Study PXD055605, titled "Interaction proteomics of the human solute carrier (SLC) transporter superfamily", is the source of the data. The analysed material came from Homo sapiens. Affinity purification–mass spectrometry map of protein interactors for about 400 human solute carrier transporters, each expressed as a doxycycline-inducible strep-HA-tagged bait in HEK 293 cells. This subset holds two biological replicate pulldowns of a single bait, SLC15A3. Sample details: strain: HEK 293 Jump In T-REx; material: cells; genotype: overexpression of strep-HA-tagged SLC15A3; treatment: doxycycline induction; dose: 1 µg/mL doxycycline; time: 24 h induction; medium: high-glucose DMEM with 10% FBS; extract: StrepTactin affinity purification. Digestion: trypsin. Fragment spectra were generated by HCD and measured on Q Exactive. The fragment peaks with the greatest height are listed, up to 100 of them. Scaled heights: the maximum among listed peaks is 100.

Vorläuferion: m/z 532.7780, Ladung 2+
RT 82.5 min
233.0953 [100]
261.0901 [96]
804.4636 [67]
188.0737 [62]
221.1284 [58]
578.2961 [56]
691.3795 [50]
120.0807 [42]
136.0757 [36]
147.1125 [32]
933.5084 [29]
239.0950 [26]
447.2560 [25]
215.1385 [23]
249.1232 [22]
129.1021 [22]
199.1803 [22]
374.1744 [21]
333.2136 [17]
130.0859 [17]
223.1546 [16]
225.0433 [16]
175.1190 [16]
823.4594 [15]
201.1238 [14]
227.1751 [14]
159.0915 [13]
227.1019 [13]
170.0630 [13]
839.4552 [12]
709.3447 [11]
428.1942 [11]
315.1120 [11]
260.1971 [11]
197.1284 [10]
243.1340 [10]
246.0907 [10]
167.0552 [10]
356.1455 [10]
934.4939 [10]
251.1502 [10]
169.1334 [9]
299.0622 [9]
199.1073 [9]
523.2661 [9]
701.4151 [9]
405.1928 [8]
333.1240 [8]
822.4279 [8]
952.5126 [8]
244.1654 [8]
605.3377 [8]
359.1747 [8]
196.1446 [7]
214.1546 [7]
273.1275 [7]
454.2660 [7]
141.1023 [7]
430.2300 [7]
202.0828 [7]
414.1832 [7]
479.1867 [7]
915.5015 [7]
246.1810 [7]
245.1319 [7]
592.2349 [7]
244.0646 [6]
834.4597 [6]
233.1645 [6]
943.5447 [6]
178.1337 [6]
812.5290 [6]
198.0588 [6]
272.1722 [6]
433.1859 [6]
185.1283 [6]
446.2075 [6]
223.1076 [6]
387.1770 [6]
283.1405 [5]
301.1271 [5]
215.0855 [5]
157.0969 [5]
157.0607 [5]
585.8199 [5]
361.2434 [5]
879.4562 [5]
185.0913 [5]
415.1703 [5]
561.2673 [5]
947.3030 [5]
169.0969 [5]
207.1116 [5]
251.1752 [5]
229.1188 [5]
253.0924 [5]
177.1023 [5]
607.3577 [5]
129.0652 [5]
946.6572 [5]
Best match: MELLMNSVK - 99%
Mods: none | Monoisotopic mass: 1063.5406 Da | Mass error: +0.8 ppm | Explained intensity: 41% | Bonds covered: 8 of 8 | Protein match: tRNA-uridine aminocarboxypropyltransferase 2 (DTWD2, Q8NBA8) | Position in protein: 289-297 | Organism: Homo sapiens | Observed mass: 1063.541 Da
Identified fragments: 233.10 = a2; 261.09 = b2; 804.46 = y7; 578.30 = y5; 691.38 = y6; 147.11 = y1; 933.51 = y8; 447.26 = y4; 129.10 = y1-H2O; 374.17 = b3; 333.21 = y3; 130.09 = y1-NH3; 315.11 = int MNS-H2O; 333.12 = int MNS; 359.17 = int LMN; 430.23 = y4-NH3; 915.50 = y8-H2O; 246.18 = y2; 446.21 = int LMNS; 561.27 = y5-NH3